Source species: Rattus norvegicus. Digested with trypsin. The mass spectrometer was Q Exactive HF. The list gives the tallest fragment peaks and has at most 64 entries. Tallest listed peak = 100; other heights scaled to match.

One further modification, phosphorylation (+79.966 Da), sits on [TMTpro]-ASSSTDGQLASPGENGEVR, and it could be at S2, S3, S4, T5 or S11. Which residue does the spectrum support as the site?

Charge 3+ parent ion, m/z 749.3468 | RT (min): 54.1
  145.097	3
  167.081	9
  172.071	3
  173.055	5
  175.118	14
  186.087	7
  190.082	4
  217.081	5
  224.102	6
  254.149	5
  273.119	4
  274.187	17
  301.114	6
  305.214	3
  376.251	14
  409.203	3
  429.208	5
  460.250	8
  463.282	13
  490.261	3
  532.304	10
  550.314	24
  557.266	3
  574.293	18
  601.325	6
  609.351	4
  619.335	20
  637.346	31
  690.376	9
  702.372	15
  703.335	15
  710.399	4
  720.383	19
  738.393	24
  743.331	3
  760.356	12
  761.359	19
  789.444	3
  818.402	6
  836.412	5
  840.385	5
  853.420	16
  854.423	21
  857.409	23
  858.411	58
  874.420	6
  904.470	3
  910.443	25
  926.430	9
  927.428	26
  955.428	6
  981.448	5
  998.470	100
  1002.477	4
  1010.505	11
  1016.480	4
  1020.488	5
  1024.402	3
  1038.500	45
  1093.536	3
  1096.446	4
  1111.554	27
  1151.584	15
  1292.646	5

b5 at 738.393, b7 at 910.443 and b8 at 1038.500 can be matched with the modification on S11, but not with it on T5. b4 at 637.346, b7 at 910.443 and b8 at 1038.500: consistent with S11, not with S4. Ion evidence (b4 at 637.346, b7 at 910.443 and b8 at 1038.500) fits S11, not S3. The peptide is [TMTpro]-ASSSTDGQLAS[Phospho]PGENGEVR, with the modification on S11.

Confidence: very high, 99%
Peak assignments: y1 175.118 | y2 274.187 | y4 460.250 | y5 574.293 | y6 703.335 | y7 760.356 | y8 857.409 | y8++ 429.208 | y9 1024.402 | b1 376.251 | b2 463.282 | b3 550.314 | b4 637.346 | b5 738.393 | b6 853.420 | b7 910.443 | b8 1038.500 | b9 1151.584 | y5-NH3 557.266 | y8-NH3 840.385 | y9-H3PO4 926.430 | b3-H2O 532.304 | b4-H2O 619.335 | b5-H2O 720.383 | b8-H2O 1020.488 | a4 609.351 | a5 710.399 | a8 1010.505 | internal NG 172.071 | internal DG 173.055 | internal GQ 186.087 | internal TD 217.081 | internal DGQ 301.114 | whole tag 305.214